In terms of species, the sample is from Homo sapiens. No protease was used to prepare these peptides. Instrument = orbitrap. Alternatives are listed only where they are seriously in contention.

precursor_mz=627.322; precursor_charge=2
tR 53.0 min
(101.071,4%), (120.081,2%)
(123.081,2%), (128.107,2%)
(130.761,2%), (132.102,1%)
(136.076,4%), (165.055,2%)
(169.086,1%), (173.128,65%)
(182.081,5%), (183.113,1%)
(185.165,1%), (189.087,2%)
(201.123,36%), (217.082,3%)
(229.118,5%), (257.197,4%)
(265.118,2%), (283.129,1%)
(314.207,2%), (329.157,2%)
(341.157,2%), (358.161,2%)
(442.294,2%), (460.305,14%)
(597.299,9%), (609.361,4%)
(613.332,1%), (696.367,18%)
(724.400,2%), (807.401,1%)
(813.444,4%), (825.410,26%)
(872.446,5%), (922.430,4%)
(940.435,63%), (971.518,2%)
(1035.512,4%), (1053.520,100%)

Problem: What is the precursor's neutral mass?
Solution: It comes to 1252.629 Da, via (m/z − 1.00728) × 2.

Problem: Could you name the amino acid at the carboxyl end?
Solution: Tyrosine, symbol Y.

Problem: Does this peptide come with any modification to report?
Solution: No, none to report.

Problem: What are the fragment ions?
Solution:
y1 +Y	182.08
y2 +T	283.13
y5 +RTG	597.30
y6 +V	696.37
y7 +E	825.41
y8 +D	940.44
y9 +I	1053.52
b2 +TV	201.12
b3 +I	314.21
b7	813.44
b9 +TG	971.52
y2-H2O	265.12
y7-H2O	807.40
y8-H2O	922.43
y9-H2O	1035.51
b2-H2O	183.11
a2	173.13
int. ID	229.12
int. IDE	358.16
imm. Y	136.08

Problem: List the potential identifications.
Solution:
#1 TVIDEVRTGTY - 0.99

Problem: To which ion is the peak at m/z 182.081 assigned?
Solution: The identity of the m/z 182.081 peak is y1: the last residue (Y), charge 1+.

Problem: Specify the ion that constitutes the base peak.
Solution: Identity of m/z 1053.520: y9 - the last 9 residues (IDEVRTGTY), charge 1+.

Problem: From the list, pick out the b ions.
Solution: b2, b3, b7 and b9.

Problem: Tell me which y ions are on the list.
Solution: y1, y2, y5, y6, y7, y8 and y9.